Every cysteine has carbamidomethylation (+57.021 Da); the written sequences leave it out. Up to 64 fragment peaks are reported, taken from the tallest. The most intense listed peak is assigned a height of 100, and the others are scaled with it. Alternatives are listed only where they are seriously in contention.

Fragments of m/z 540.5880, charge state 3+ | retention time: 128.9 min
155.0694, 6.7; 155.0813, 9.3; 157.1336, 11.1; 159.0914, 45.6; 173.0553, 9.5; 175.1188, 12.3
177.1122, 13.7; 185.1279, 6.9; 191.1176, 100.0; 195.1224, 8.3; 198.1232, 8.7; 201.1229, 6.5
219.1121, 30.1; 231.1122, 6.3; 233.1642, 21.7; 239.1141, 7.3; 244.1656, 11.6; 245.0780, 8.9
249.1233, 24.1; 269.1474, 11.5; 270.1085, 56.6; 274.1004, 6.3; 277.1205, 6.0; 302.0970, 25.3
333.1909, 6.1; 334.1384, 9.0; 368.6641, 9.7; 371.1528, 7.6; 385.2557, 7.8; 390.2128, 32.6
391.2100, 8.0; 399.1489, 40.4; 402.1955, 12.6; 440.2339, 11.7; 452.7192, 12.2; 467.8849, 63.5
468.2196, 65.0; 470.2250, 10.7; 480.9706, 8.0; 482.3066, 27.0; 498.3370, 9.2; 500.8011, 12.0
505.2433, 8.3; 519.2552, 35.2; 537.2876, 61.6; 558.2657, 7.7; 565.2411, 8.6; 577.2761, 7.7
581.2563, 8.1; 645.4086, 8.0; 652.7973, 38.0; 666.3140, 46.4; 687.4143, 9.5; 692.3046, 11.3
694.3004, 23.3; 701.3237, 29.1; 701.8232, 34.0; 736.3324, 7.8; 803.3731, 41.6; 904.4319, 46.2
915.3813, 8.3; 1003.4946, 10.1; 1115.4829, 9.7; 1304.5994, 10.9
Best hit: FAPGDEVTHFEGWK
Posterior probability: 99%
Chemical formula: C76H102N18O22; Calculated monoisotopic mass: 1618.7416 Da; Share of listed intensity explained: 62%; Bonds covered: 9 of 13; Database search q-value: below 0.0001; Source protein: RNA polymerase-associated protein RapA (rapA, Q9HYT6); Taxon: Pseudomonas aeruginosa
Ion assignments:
155.0694, 6.7 unassigned; 155.0813, 9.3 unassigned; 157.1336, 11.1 unassigned; 159.0914, 45.6 imm W; 173.0553, 9.5 unassigned; 175.1188, 12.3 unassigned
177.1122, 13.7 unassigned; 185.1279, 6.9 unassigned; 191.1176, 100.0 a2; 195.1224, 8.3 unassigned; 198.1232, 8.7 unassigned; 201.1229, 6.5 unassigned
219.1121, 30.1 b2; 231.1122, 6.3 unassigned; 233.1642, 21.7 unassigned; 239.1141, 7.3 unassigned; 244.1656, 11.6 unassigned; 245.0780, 8.9 unassigned
249.1233, 24.1 unassigned; 269.1474, 11.5 unassigned; 270.1085, 56.6 internal-PGD; 274.1004, 6.3 unassigned; 277.1205, 6.0 unassigned; 302.0970, 25.3 internal-GDE
333.1909, 6.1 y2; 334.1384, 9.0 internal-FEG; 368.6641, 9.7 unassigned; 371.1528, 7.6 unassigned; 385.2557, 7.8 unassigned; 390.2128, 32.6 y3
391.2100, 8.0 unassigned; 399.1489, 40.4 internal-PGDE; 402.1955, 12.6 y6^2; 440.2339, 11.7 unassigned; 452.7192, 12.2 y7^2; 467.8849, 63.5 y12^3
468.2196, 65.0 y12^3 iso1; 470.2250, 10.7 unassigned; 480.9706, 8.0 unassigned; 482.3066, 27.0 unassigned; 498.3370, 9.2 unassigned; 500.8011, 12.0 unassigned
505.2433, 8.3 unassigned; 519.2552, 35.2 y4; 537.2876, 61.6 unassigned; 558.2657, 7.7 y9-NH3^2; 565.2411, 8.6 unassigned; 577.2761, 7.7 unassigned
581.2563, 8.1 unassigned; 645.4086, 8.0 unassigned; 652.7973, 38.0 y11^2; 666.3140, 46.4 y5; 687.4143, 9.5 unassigned; 692.3046, 11.3 unassigned
694.3004, 23.3 unassigned; 701.3237, 29.1 y12^2; 701.8232, 34.0 y12^2 iso1; 736.3324, 7.8 unassigned; 803.3731, 41.6 y6; 904.4319, 46.2 y7
915.3813, 8.3 unassigned; 1003.4946, 10.1 y8; 1115.4829, 9.7 unassigned; 1304.5994, 10.9 y11

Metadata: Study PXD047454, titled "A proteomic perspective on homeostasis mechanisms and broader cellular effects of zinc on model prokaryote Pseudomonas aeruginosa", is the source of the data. Source species: Pseudomonas aeruginosa PAO1. Sample details: material: cells; medium: M9 minimal medium; time: 16 h (mid-log phase). The proteins had been digested by trypsin. Mass spectrometer used: Q Exactive.